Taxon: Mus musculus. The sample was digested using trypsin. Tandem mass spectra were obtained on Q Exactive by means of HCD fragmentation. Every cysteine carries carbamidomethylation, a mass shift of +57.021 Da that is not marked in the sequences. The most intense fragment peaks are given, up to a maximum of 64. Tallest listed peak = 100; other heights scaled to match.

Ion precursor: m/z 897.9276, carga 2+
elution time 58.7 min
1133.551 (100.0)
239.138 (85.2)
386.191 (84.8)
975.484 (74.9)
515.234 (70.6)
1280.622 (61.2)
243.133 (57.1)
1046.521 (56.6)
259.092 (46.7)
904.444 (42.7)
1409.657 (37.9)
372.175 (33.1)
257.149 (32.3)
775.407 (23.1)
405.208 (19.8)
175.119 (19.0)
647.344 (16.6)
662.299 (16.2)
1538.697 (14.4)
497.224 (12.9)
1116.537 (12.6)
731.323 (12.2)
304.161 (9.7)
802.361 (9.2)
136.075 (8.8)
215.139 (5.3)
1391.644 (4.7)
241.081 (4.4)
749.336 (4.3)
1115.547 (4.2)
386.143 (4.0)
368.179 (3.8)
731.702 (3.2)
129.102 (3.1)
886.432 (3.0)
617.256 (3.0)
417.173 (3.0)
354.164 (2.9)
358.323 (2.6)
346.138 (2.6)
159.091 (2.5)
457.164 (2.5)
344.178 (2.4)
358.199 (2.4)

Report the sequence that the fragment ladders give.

A precursor at m/z 897.9276 with charge 2+ means a neutral mass of 1793.841 Da.

y ladder from the C-terminus, baseline water + proton = 19.018:
y1 175.119: +156.101 = R
y2 304.161: +129.042 = E
y3 405.208: +101.047 = T
y? 647.344: +242.136 = a gap that could be E + L/I, or K + N
y? 775.407: +128.063 = Q
y? 904.444: +129.037 = E
y? 975.484: +71.040 = A
y? 1046.521: +71.037 = A
y? 1133.551: +87.030 = S
y? 1280.622: +147.071 = F
y? 1409.657: +129.035 = E
y? 1538.697: +129.040 = E
From the end of the y ladder to the whole peptide (MH+): 256.15 = a gap that could be K + Q

b series from the N-terminal end, starting value H+ (1.007):
b2 257.149: +256.142 = a gap that could be K + Q
b3 386.191: +129.042 = E
b4 515.234: +129.043 = E
b5 662.299: +147.065 = F
b6 749.336: +87.037 = S

That gives <gap 256.142>EEFSAAEQ<gap 242.136>TER; these steps do not settle the rest.

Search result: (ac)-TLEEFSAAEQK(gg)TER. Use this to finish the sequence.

The gap of 256.142 is (ac)-TL, calculated 256.142.
The gap of 242.136 is K(gg), calculated 242.138.
Its calculated mass is 1793.843 Da, and the precursor gives 1793.841.

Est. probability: 99%
Interpreted peaks:
mz,ion
175.119,y1
304.161,y2
405.208,y3
647.344,y4
775.407,y5
904.444,y6
975.484,y7
1046.521,y8
1133.551,y9
1280.622,y10
1409.657,y11
1538.697,y12
257.149,b2
386.191,b3
515.234,b4
662.299,b5
749.336,b6
886.432,y6-H2O
1115.547,y9-H2O
1116.537,y9-NH3
1391.644,y11-H2O
239.138,b2-H2O
368.179,b3-H2O
497.224,b4-H2O
731.323,b6-H2O
802.361,b7-H2O
358.199,a3
215.139,int(LE-CO)
241.081,int(EE-H2O)
243.133,int(LE)
259.092,int(EE)
354.164,int(LEE-H2O)
372.175,int(LEE)